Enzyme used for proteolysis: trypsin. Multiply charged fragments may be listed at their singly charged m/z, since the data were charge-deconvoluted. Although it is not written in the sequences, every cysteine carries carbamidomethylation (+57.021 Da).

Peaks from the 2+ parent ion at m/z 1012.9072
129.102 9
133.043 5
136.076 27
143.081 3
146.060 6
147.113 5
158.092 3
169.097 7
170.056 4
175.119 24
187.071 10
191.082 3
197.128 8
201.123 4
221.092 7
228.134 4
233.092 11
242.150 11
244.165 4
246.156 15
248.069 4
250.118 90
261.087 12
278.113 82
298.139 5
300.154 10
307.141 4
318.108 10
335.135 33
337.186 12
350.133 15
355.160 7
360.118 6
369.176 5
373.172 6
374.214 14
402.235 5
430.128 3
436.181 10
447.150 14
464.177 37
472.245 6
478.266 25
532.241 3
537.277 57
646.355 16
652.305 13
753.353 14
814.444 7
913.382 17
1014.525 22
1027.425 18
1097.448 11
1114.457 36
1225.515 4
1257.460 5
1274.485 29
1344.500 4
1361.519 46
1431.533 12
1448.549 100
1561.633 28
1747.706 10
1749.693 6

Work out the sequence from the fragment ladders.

The precursor ion at m/z 1012.9072 carries charge 2+, so its neutral mass is 2023.800 Da.

The y series is read from the C-terminus and starts from water plus a proton (19.018):
y1 175.119: +156.101 = R
y2 246.156: +71.037 = A
y3 374.214: +128.058 = Q
y4 537.277: +163.063 = Y
y5 652.305: +115.028 = D
y6 753.353: +101.048 = T
y7 913.382: +160.029 = C(+57.02)
y8 1027.425: +114.043 = N
y9 1114.457: +87.032 = S
y10 1274.485: +160.028 = C(+57.02)
y11 1361.519: +87.034 = S
y12 1448.549: +87.030 = S
y13 1561.633: +113.084 = L/I
y? 1747.706: +186.073 = a gap that may be W, or A + D, or E + G (this step gives no order)
Spacing between the final y ion and MH+: 277.10 = a gap that may be N + Y (this step gives no order)

From the N-terminus, the b series, with one proton (1.007) as its origin:
b2 278.113: +277.106 = a gap that may be N + Y (this step gives no order)
b3 335.135: +57.022 = G
b4 464.177: +129.042 = E

Reading, N- to C-terminus: (277.106 Da)GELSSCSNCTDYQAR (unresolved stretches are given as masses). Leu and Ile weigh the same, so both are written L.

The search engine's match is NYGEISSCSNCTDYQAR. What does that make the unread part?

Gap 277.106 -> NY (277.106)
Calculated mass 2023.800 Da; observed 2023.800 Da.

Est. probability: 0.99
Labelled peaks:
175.119  y1 +R
246.156  y2 +A
374.214  y3 +Q
537.277  y4 +Y
652.305  y5 +D
753.353  y6 +T
913.382  y7 +C
1027.425  y8 +N
1114.457  y9 +S
1274.485  y10 +C
1361.519  y11 +S
1448.549  y12 +S
1561.633  y13 +I
1747.706  y15 +GE
278.113  b2 +NY
335.135  b3 +G
464.177  b4 +E
158.092  y1-NH3
1257.460  y10-NH3
1344.500  y11-NH3
1431.533  y12-NH3
261.087  b2-NH3
318.108  b3-NH3
447.150  b4-NH3
250.118  a2
307.141  a3
436.181  a4
187.071  int GE
201.123  int IS
221.092  int YG
248.069  int SC
300.154  int GEI
350.133  int YGE
133.043  imm. C(cam)
136.076  imm. Y